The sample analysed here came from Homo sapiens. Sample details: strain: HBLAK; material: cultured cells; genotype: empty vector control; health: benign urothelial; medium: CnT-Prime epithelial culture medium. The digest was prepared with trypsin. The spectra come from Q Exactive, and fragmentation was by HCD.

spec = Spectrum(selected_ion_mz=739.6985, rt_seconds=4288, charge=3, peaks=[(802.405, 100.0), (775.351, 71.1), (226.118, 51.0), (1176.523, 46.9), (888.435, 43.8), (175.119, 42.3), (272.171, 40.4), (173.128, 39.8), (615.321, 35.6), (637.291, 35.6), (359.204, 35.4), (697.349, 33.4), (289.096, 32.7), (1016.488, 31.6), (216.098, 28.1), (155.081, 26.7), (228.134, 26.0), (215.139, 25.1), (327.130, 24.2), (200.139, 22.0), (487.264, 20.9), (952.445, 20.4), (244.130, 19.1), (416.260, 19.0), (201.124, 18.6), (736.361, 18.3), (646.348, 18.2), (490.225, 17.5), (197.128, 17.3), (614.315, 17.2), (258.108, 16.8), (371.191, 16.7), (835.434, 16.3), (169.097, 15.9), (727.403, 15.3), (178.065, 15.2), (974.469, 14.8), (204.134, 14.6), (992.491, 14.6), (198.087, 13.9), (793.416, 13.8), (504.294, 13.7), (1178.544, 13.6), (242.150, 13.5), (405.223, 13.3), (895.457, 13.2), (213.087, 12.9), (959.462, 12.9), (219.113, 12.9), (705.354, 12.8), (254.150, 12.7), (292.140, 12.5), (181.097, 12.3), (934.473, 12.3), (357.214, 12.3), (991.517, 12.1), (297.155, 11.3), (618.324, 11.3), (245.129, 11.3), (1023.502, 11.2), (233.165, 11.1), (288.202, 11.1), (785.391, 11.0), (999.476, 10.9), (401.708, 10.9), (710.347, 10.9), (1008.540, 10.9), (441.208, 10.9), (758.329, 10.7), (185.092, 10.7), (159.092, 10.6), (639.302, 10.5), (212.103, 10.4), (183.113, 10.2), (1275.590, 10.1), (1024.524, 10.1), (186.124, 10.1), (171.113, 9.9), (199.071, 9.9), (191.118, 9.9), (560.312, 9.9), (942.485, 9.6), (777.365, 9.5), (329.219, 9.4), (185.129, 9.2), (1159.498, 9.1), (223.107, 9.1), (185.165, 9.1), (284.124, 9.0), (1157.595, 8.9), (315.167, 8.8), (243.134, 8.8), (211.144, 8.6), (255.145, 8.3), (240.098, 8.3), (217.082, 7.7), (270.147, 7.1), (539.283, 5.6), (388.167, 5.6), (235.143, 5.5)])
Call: ATALQEISQVC(+57.02)QLC(+57.02)QQSPR
Confidence in the match: firm, 99%
Lower-ranked matches: none in contention
Chemical formula: C90H153N29O32S2
Theoretical neutral mass: 2216.0678 Da
Explained intensity: 36%
Backbone bonds with an ion: 14 of 18
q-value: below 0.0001
Peak annotations:
155.081 → b2-H2O
175.119 → y1
226.118 → b3-H2O
244.130 → b3
255.145 → y2-NH3
272.171 → y2
297.155 → internal SQV-H2O
315.167 → internal SQV
329.219 → a4
357.214 → b4
359.204 → y3
371.191 → internal LQE
388.167 → internal QVC(+57.02)
441.208 → internal QQSP
487.264 → y4
614.315 → b6
615.321 → y5
727.403 → b7
758.329 → y6-NH3
775.351 → y6
888.435 → y7
942.485 → b9
999.476 → y8-NH3
1016.488 → y8
1024.524 → b10-NH3
1159.498 → y9-NH3
1176.523 → y9
1275.590 → y10